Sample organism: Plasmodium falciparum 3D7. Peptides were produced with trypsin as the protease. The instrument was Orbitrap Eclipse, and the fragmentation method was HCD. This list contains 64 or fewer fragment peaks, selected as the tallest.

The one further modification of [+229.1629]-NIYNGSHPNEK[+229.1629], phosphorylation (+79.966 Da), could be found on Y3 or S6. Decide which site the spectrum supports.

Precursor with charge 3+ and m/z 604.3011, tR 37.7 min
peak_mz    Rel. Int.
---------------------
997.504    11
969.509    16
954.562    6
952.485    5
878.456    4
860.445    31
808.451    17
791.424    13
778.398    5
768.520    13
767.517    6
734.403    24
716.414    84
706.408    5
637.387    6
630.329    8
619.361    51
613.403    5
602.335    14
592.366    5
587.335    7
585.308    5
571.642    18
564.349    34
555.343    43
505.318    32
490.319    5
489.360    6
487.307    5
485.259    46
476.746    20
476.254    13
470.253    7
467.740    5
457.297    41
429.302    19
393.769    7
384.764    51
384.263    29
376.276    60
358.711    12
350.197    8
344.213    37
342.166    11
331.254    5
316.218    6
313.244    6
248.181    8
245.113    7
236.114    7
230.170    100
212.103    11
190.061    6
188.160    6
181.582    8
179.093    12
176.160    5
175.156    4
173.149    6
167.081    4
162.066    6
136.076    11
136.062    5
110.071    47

Result: site S6, [+229.1629]-NIYNGS[+79.9663]HPNEK[+229.1629]. Looking at b4 at 734.403 and b5 at 791.424, the match is with S6, not with Y3.

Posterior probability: 99%
Annotated peaks: imm H (110.071) | imm Y (136.076) | int PN (212.103) | cleaved tag (230.170) | a1 (316.218) | b1 (344.213) | y4-NH3(2+) (350.197) | y4(2+) (358.711) | y1 (376.276) | a2 (429.302) | b2 (457.297) | y2-H2O (487.307) | y2 (505.318) | precursor-H3PO4(3+) (571.642) | a3 (592.366) | y3-NH3 (602.335) | y3 (619.361) | a4 (706.408) | y4 (716.414) | b4 (734.403) | b5 (791.424) | b6-H3PO4 (860.445) | b7-H3PO4 (997.504)